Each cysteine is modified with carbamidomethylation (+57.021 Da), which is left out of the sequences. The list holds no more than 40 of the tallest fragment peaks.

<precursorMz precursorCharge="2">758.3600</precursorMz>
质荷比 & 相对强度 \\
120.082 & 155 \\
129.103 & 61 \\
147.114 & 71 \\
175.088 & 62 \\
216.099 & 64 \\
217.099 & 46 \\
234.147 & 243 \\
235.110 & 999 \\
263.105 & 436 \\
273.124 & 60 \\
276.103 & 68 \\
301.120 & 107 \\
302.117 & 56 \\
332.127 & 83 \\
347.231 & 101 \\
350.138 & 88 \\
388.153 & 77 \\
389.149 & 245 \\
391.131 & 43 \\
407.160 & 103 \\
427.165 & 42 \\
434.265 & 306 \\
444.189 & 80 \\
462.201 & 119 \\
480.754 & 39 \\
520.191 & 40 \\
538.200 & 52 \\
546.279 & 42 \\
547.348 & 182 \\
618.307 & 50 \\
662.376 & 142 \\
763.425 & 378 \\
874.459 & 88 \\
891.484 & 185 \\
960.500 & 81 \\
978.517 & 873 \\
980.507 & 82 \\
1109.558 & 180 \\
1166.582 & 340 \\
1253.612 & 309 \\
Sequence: DFSGMSQTDLSLSK
Estimated probability: 0.99
Close rivals: n/a
Error: +8.7 ppm
Identified fragments: 235.110 [a2] | 978.517 [y9] | 263.105 [b2] | 763.425 [y7] | 1166.582 [y11] | 1253.612 [y12] | 434.265 [y4] | 389.149 [b4-H2O] | 234.147 [y2] | 891.484 [y8] | 547.348 [y5] | 1109.558 [y10] | 120.082 [immonium F] | 662.376 [y6] | 407.160 [b4] | 347.231 [y3] | 350.138 [b3] | 874.459 [y8-NH3] | 332.127 [b3-H2O] | 960.500 [y9-H2O] | 147.114 [y1] | 276.103 [int SGM] | 216.099 [int SQ] | 129.103 [y1-H2O] | 538.200 [b5] | 618.307 [y12-H2O 2+] | 546.279 [y10-H2O 2+] | 520.191 [b5-H2O] | 480.754 [y9-H2O 2+]

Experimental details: The origin of the sample is Homo sapiens. Ion dissociation was performed by HCD.